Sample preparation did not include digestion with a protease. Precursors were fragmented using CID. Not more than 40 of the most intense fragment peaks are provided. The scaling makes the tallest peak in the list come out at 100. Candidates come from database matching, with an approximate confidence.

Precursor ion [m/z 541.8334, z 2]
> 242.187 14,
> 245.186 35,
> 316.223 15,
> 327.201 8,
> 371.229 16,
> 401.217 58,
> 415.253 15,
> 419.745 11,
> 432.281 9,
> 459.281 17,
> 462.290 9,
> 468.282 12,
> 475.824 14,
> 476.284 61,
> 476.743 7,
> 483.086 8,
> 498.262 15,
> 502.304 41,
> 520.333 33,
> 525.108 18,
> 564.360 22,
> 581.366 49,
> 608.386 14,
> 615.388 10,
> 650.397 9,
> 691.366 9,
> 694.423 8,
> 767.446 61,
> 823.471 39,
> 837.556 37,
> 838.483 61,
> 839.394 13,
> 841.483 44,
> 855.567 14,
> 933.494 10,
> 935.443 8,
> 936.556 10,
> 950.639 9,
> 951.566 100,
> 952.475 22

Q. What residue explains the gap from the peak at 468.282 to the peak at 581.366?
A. They sit 113.084 apart, and that matches leucine or isoleucine (L/I) (residue mass 113.084).

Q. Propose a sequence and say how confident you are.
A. KLPELWALL - 99%

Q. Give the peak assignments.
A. {"242.187": "b2+", "245.186": "y2+", "316.223": "y3+", "419.745": "b7++", "468.282": "b4+", "476.284": "b8++", "502.304": "y4+", "581.366": "b5+", "615.388": "y5+", "767.446": "b6+", "823.471": "y7-H2O+", "838.483": "b7+", "841.483": "y7+", "936.556": "y8-H2O+", "951.566": "b8+"}

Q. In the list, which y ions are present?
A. y2, y3, y4, y5 and y7.

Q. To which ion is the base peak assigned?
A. m/z 951.566: b8+, the first 8 residues (KLPELWAL), charge 1+.